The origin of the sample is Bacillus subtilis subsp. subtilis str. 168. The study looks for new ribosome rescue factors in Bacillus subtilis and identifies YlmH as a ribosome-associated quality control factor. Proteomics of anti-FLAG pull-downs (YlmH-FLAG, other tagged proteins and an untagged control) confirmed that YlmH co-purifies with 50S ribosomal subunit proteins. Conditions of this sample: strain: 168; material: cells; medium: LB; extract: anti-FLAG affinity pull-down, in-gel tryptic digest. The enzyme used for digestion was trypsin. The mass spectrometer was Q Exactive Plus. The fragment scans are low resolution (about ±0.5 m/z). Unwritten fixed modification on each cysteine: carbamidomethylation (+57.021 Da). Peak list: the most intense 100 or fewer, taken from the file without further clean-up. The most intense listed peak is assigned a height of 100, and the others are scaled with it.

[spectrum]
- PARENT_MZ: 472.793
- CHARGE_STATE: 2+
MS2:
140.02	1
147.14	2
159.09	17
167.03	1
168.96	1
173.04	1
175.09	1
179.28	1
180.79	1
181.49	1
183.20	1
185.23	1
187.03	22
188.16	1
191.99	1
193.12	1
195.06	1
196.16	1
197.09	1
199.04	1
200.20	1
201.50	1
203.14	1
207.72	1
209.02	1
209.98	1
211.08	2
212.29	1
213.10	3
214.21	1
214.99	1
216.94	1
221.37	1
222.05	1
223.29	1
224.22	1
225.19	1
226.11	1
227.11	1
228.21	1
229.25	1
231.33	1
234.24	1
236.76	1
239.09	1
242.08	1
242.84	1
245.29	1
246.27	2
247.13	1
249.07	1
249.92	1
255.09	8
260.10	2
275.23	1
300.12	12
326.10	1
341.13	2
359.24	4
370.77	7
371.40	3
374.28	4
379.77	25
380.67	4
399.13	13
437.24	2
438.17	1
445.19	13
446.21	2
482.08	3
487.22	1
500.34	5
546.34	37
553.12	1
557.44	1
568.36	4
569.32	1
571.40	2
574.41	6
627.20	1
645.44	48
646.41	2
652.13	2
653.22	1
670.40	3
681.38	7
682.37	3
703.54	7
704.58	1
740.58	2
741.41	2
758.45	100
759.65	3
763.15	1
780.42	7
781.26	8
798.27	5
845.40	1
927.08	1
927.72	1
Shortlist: {"SVIVTAVQK": 0.99}
Modified residues: none
Elemental formula: C42H77N11O13
Explained intensity: 75%
Organism: Bacillus subtilis
Measured neutral mass: 943.571 Da
Order not fixed by the main ion series: S1-V2
Ions assigned: {"147.14": "y1", "159.09": "a2", "187.03": "b2", "300.12": "b3", "374.28": "y3", "379.77": "y7++", "399.13": "b4", "445.19": "y4", "446.21": "y4 iso1", "500.34": "b5", "546.34": "y5", "571.40": "b6", "645.44": "y6", "646.41": "y6 iso1", "670.40": "b7", "758.45": "y7", "780.42": "b8-H2O", "781.26": "b8-NH3", "798.27": "b8"}